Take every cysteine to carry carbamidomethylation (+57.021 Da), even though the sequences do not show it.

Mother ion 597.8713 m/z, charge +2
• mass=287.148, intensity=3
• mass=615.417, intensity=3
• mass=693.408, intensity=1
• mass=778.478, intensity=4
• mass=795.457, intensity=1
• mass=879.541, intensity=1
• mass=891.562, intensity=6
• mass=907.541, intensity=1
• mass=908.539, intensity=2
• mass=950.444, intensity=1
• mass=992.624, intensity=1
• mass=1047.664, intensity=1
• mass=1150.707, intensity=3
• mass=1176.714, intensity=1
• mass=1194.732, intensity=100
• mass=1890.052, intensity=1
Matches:
#1 FRIYLTLLR [very high]
Mods: none
Calculated monoisotopic mass: 1193.7285 Da
Error: -0.3 ppm
Share of listed intensity explained: 92%
Bonds covered: 6 of 8
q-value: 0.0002
Source protein: Mini-chromosome maintenance complex-binding protein (Mcmbp, Q8R3C0)
Position in protein: 551-559
Protein's organism: Mus musculus
Precursor neutral mass: 1193.728 Da
Order not shown by the fragments: T6-L7, L8-R9
Interpreted peaks:
287.148	b2-17
615.417	y5
693.408	b5
778.478	y6
879.541	a7
891.562	y7
907.541	b7
1047.664	y8
1194.732	precursor

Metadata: The origin of the sample is Mus musculus. Recorded for this sample: treatment: proximity-dependent biotinylation of Lima1 interactors; extract: anti-biotin antibody enrichment of biotinylated peptides. Proteolytic enzyme: trypsin. Spectra were acquired on timsTOF Pro. Processing: isotope clusters collapsed and converted to charge 1; other peaks left as measured.